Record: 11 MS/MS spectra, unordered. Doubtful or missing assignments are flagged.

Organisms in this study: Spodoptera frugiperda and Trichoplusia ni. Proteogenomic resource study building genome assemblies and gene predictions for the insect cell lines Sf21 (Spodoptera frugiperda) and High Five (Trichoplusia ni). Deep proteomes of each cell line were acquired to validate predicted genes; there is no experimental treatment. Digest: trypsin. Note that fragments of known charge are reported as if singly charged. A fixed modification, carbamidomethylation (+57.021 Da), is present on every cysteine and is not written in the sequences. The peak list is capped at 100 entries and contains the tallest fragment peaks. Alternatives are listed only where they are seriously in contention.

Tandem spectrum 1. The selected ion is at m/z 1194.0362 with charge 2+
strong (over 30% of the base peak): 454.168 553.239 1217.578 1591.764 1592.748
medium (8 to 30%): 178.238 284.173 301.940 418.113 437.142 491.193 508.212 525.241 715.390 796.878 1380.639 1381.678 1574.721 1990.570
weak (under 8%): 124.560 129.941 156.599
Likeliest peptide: (pyro)-QNNNVDGAPNYSTEANFGNLHK (prob. 90%)
Elemental formula: C101H147N31O37
Precursor mass error: +0.2 ppm
Organism: Trichoplusia ni
Observed mass: 2386.058 Da
Order not shown by the fragments: Q1-N4, D6-A8, P9-N10, S12-N16, F17-L20, H21-K22
Identified fragments: 284.173: y2 | 715.390: y6 | 1217.578: y11 | 1380.639: y12 | 1591.764: y14 | 454.168: b4 | 553.239: b5 | 1574.721: y14-NH3 | 437.142: b4-NH3 | 525.241: a5

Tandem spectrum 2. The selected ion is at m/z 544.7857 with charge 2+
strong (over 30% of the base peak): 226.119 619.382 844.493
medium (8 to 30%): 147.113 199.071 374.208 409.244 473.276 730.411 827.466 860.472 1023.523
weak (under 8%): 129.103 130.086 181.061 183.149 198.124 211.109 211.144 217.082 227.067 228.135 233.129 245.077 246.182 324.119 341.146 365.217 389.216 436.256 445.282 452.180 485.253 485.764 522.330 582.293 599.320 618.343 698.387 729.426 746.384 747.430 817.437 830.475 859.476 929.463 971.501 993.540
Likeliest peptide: EDPQPIYVK (prob. 99%)
Elemental formula: C50H77N11O16
Precursor mass error: +1.7 ppm
Organism: Trichoplusia ni
Observed mass: 1087.557 Da
Order not shown by the fragments: E1-D2, P3-Q4
Identified fragments: 147.113: y1 | 246.182: y2 | 409.244: y3 | 522.330: y4 | 619.382: y5 | 844.493: y7 | 245.077: b2 | 129.103: y1-H2O | 130.086: y1-NH3 | 730.411: y6-NH3 | 827.466: y7-NH3 | 227.067: b2-H2O | 324.119: b3-H2O | 452.180: b4-H2O | 217.082: a2 | 183.149: PI-CO internal | 198.124: PQ-CO internal | 211.144: PI internal | 226.119: PQ internal | 341.146: DPQ internal | 374.208: PIY internal | 436.256: PQPI internal | 473.276: PIYV internal | 599.320: PQPIY internal | 698.387: PQPIYV internal

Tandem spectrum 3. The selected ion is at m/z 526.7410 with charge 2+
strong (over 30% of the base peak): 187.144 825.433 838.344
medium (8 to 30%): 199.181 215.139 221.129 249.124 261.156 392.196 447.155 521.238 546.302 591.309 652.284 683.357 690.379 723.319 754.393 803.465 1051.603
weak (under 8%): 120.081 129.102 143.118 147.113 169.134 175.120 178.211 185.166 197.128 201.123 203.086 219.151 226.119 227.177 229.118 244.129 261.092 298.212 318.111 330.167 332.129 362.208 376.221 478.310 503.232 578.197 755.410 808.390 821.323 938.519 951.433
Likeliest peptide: TLDAMEMNK (prob. 99%)
Elemental formula: C42H73N11O16S2
Precursor mass error: -0.4 ppm
Observed mass: 1051.467 Da
Order not shown by the fragments: none
Identified fragments: 147.113: y1 | 261.156: y2 | 392.196: y3 | 521.238: y4 | 652.284: y5 | 723.319: y6 | 838.344: y7 | 951.433: y8 | 215.139: b2 | 330.167: b3 | 129.102: y1-H2O | 244.129: y2-NH3 | 503.232: y4-H2O | 821.323: y7-NH3 | 197.128: b2-H2O | 187.144: a2 | 201.123: LD-CO internal | 203.086: AM internal | 229.118: LD internal | 261.092: ME internal | 318.111: DAM internal | 332.129: AME internal | 447.155: DAME internal

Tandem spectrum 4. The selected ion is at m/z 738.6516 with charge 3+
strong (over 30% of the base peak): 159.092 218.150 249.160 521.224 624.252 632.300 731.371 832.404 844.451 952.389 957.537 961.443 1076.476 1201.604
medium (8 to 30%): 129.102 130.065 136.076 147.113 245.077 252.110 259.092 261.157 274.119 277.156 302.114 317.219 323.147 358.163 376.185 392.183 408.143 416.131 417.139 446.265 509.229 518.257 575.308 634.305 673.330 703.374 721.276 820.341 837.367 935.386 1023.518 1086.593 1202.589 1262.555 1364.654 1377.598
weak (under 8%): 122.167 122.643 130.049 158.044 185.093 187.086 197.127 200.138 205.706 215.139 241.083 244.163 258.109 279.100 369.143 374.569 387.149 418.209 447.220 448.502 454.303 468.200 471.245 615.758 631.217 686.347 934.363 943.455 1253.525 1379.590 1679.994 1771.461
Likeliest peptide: HNAWDNVDWDEEQEEVAK (prob. 99%)
Elemental formula: C95H132N26O36
Precursor mass error: +1.5 ppm
Organism: Trichoplusia ni
Observed mass: 2212.933 Da
Order not shown by the fragments: H1-N2, N6-V7
Identified fragments: 147.113: y1 | 218.150: y2 | 317.219: y3 | 446.265: y4 | 575.308: y5 | 703.374: y6 | 832.404: y7 | 961.443: y8 | 1076.476: y9 | 1262.555: y10 | 1377.598: y11 | 252.110: b2 | 323.147: b3 | 509.229: b4 | 624.252: b5 | 837.367: b7 | 952.389: b8 | 129.102: y1-H2O | 200.138: y2-H2O | 686.347: y6-NH3 | 943.455: y8-H2O | 721.276: b6-NH3 | 820.341: b7-NH3 | 241.083: EE-H2O internal | 245.077: DE internal | 258.109: EQ internal | 259.092: EE internal | 274.119: WD-CO internal | 302.114: WD internal | 358.163: EEV internal | 369.143: EEQ-H2O internal | 387.149: EEQ internal | 417.139: DWD internal | 159.092: immonium W

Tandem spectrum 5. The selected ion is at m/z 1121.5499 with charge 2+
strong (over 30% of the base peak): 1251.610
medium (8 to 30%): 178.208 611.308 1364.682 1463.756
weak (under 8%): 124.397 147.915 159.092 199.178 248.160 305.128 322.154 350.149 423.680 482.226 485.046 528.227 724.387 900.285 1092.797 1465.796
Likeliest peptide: WYGGDTVVLPSVEDLSFETK (prob. 90%)
Elemental formula: C103H152N22O34
Precursor mass error: +0.5 ppm
Organism: Trichoplusia ni
Observed mass: 2241.085 Da
Order not shown by the fragments: W1-Y2, G3-V7, P10-D14, S16-E18, T19-K20
Identified fragments: 248.160: y2 | 611.308: y5 | 724.387: y6 | 1251.610: y11 | 1364.682: y12 | 1463.756: y13 | 350.149: b2 | 322.154: a2 | 528.227: PSVED internal | 159.092: immonium W

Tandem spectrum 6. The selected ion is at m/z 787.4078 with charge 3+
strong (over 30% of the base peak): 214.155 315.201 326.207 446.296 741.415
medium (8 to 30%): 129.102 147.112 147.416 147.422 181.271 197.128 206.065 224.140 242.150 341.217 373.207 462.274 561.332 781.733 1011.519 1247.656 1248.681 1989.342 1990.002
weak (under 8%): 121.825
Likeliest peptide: QLVTGNNDGTLSQYKPDLTPAK (prob. 90%)
Elemental formula: C102H166N28O36
Precursor mass error: -0.2 ppm
Organism: Trichoplusia ni
Observed mass: 2359.202 Da
Order not shown by the fragments: Q1-L2, T4-L11, S12-K15, P16-T19, P20-A21
Identified fragments: 147.112: y1 | 315.201: y3 | 741.415: y7 | 1247.656: y11 | 242.150: b2 | 341.217: b3 | 129.102: y1-H2O | 224.140: b2-H2O | 214.155: a2 | 781.733: precursor-NH3³⁺

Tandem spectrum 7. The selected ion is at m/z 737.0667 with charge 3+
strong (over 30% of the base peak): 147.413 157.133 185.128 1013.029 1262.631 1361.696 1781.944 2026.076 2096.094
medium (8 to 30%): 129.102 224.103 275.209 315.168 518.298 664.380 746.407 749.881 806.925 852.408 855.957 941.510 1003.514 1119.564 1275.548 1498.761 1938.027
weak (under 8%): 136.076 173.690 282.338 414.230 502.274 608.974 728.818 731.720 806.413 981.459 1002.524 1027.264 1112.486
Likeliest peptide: LASGVAVLHVGGSSEVEVNEKK (prob. 99%)
Elemental formula: C95H161N27O33
Precursor mass error: +1.5 ppm
Observed mass: 2208.178 Da
Order not shown by the fragments: G4-V5, G11-V16, E17-V18, N19-E20
Identified fragments: 275.209: y2 | 518.298: y4 | 746.407: y6 | 1262.631: y12 | 1361.696: y13 | 1498.761: y14 | 749.881: y14²⁺ | 806.413: y15²⁺ | 855.957: y16²⁺ | 1781.944: y17 | 1938.027: y19 | 1013.029: y20²⁺ | 2096.094: y21 | 185.128: b2 | 129.102: y1-H2O | 414.230: y7-H2O²⁺ | 157.133: a2 | 315.168: ASGV internal

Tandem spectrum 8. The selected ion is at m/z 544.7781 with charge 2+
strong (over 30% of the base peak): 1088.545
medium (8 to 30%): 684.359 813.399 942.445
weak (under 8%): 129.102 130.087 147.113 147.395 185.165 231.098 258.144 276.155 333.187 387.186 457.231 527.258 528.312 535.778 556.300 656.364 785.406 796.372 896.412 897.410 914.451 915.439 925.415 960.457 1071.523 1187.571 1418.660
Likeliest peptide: RWNVQEEK (prob. 99%)
Elemental formula: C47H73N15O15
Precursor mass error: +0.5 ppm
Observed mass: 1087.542 Da
Order not shown by the fragments: R1-N3
Identified fragments: 147.113: y1 | 276.155: y2 | 457.231: b3 | 556.300: b4 | 684.359: b5 | 813.399: b6 | 942.445: b7 | 129.102: y1-H2O | 130.087: y1-NH3 | 258.144: y2-H2O | 387.186: y3-H2O | 796.372: b6-NH3 | 925.415: b7-NH3 | 656.364: a5 | 785.406: a6 | 914.451: a7 | 535.778: precursor-H2O²⁺ | 1088.545: precursor

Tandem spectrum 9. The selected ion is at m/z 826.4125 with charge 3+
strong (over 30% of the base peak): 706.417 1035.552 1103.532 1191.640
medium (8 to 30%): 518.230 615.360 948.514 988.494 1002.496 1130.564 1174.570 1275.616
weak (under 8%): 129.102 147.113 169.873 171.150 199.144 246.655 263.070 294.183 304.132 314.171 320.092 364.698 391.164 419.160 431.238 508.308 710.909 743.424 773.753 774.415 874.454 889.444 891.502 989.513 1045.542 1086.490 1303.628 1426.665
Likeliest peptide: ELAASNGM(ox)VITAEHRFADYIPR (prob. 60%) / none of these (prob. 40%)
Observed mass: 2476.216 Da
Identified fragments: 314.171: b3 | 1002.496: b10 | 1103.532: b11 | 1174.570: b12 | 1303.628: b13

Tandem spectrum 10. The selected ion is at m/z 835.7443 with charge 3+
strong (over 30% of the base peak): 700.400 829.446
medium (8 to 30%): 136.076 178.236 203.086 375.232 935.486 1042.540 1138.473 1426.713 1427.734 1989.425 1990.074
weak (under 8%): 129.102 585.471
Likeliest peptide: AMLYTAVEEAPSAENVEPEVLSR (prob. 90%)
Elemental formula: C108H173N27O39S
Precursor mass error: +0.2 ppm
Observed mass: 2504.211 Da
Order not shown by the fragments: A1-M2, L3-A10, P11-E14, N15-V16, P18-V20, L21-R23
Identified fragments: 375.232: y3 | 700.400: y6 | 829.446: y7 | 1042.540: y9 | 1426.713: y13 | 203.086: b2 | 136.076: immonium Y

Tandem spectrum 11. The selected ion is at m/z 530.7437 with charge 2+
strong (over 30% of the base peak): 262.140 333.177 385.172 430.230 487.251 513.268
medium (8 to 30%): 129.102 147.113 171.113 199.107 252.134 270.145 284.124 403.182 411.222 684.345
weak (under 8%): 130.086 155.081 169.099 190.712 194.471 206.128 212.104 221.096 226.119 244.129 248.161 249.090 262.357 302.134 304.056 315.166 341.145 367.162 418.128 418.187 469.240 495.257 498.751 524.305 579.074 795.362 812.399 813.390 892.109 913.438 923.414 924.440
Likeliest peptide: M(ox)TQCIYTK (prob. 90%)
Elemental formula: C44H73N11O15S2
Precursor mass error: -0.1 ppm
Observed mass: 1059.473 Da
Order not shown by the fragments: none
Identified fragments: 147.113: y1 | 248.161: y2 | 411.222: y3 | 524.305: y4 | 684.345: y5 | 812.399: y6 | 913.438: y7 | 249.090: b2 | 129.102: y1-H2O | 130.086: y1-NH3 | 795.362: y6-NH3 | 221.096: a2